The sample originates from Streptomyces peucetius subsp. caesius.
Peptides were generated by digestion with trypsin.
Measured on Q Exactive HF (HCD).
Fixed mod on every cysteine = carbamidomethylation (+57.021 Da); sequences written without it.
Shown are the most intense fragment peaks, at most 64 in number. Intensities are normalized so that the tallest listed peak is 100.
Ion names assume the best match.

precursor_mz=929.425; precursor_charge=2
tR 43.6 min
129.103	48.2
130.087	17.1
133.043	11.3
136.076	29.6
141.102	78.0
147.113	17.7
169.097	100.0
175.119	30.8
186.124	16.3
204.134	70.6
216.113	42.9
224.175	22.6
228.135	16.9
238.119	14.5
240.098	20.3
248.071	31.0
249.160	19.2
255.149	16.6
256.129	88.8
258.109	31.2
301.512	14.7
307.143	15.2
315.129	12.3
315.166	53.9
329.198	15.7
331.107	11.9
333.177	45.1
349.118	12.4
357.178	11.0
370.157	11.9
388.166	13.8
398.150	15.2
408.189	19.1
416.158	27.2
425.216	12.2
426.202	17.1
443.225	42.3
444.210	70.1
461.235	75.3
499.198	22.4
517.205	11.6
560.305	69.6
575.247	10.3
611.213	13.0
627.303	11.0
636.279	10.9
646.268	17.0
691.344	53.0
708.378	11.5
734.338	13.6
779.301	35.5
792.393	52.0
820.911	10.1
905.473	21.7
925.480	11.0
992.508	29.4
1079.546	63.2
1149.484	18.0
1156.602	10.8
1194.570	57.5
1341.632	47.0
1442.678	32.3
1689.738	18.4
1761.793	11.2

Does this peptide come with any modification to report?
No, nothing to report.

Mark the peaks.
147.113 y1; 204.134 y2; 333.177 y3; 461.235 y4; 560.305 y5; 691.344 y6; 792.393 y7; 905.473 y8; 992.508 y9; 1079.546 y10; 1194.570 y11; 1341.632 y12; 1442.678 y13; 1689.738 y15; 169.097 b2; 256.129 b3; 416.158 b4; 517.205 b5; 779.301 b7; 129.103 y1-H2O; 130.087 y1-NH3; 186.124 y2-H2O; 315.166 y3-H2O; 443.225 y4-H2O; 444.210 y4-NH3; 238.119 b3-H2O; 398.150 b4-H2O; 499.198 b5-H2O; 646.268 b6-H2O; 1149.484 b11-H2O; 141.102 a2; 228.135 a3; 388.166 a4; 240.098 internal-QE-H2O; 248.071 internal-SC; 258.109 internal-QE; 315.129 internal-QEG; 331.107 internal-SCT-H2O; 349.118 internal-SCT; 357.178 internal-VQE; 133.043 immonium C(cam)

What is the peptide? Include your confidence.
{"PASCTFDSSLTMVQEGK": "99%"}

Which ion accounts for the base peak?
m/z 169.097 corresponds to b2, i.e. the first 2 residues (PA), charge 1+.